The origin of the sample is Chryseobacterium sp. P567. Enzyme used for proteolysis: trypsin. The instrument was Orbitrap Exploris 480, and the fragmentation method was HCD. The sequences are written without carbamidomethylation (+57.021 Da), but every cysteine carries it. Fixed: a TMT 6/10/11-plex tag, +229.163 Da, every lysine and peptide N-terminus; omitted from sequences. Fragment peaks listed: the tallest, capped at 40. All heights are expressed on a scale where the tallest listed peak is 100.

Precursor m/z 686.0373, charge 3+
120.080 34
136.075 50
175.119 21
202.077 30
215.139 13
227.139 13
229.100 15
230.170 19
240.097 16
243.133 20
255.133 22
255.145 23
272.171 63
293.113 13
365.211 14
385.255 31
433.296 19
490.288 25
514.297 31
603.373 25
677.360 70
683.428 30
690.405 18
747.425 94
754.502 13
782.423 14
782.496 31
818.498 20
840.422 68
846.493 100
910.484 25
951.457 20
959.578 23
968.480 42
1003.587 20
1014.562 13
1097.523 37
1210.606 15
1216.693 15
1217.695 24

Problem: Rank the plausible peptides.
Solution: M[Oxidation]ILSGVLEQYYEIPR
Confidence in the match: 99%
Lower-ranked matches: n/a

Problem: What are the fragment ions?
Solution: 846.493: b6; 747.425: b5; 677.360: y5; 840.422: y6; 272.171: y2; 136.075: immonium Y; 968.480: y7; 1097.523: y8; 514.297: y4; 782.496: b6-64; 385.255: y3; 683.428: b5-64; 603.373: b3; 490.288: b2; 959.578: b7; 255.145: y2-17; 175.119: y1; 951.457: y7-17; 818.498: a6; 243.133: internal LE; 230.170: whole tag; 690.405: b4; 1210.606: y9; 215.139: internal LE-28; 293.113: internal YE

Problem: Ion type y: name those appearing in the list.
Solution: y1, y2, y3, y4, y5, y6, y7, y8 and y9.

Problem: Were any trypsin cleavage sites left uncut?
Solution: None were missed.